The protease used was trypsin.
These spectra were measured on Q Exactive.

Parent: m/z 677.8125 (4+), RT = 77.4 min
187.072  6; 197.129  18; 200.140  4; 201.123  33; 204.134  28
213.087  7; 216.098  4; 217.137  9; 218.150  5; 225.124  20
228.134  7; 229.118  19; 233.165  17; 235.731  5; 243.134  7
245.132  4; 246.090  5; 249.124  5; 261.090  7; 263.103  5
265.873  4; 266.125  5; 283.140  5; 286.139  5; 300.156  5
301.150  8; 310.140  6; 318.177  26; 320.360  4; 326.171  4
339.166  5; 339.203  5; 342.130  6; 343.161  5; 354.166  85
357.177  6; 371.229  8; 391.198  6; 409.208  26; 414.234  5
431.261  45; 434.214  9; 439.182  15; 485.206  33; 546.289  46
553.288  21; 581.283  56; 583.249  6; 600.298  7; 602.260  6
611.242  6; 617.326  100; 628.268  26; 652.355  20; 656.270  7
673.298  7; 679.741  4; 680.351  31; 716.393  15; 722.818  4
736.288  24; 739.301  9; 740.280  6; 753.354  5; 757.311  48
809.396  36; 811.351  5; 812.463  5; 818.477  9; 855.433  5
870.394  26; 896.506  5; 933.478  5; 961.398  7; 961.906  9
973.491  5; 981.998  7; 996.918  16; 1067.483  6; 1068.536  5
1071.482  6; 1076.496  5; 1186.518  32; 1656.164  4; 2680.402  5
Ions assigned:
* 204.134 = y2 +GK
* 318.177 = y3 +N
* 431.261 = y4 +L
* 546.289 = y5 +D
* 617.326 = y6 +A
* 716.393 = y7 +V
* 434.214 = b4
* 581.283 = b5 +F
* 680.351 = b6 +V
* 809.396 = b7 +E
* 1071.482 = b9 +FD
* 1186.518 = b10 +D
* 961.398 = b16^2+
* 996.918 = b17^2+ +A
* 301.150 = y3-NH3
* 414.234 = y4-NH3
* 600.298 = y6-NH3
* 553.288 = a5
* 652.355 = a6
* 187.072 = int. DA
* 200.140 = int. LN-CO
* 201.123 = int. VE-CO
* 228.134 = int. LN
* 229.118 = int. VE
* 263.103 = int. FD
* 286.139 = int. DAV
* 300.156 = int. ADL
* 343.161 = int. DLN
* 357.177 = int. DAVA
* 961.906 = b16^2+ isotope
Likeliest peptide: RGYGFVEFDDYRDADDAVADLNGK - almost certain
PTMs: none; Molecular formula: C118H170N32O42; Error: +2.2 ppm; Matched intensity: 51%; Cleavages seen: 13 of 23; Precursor neutral mass: 2707.221 Da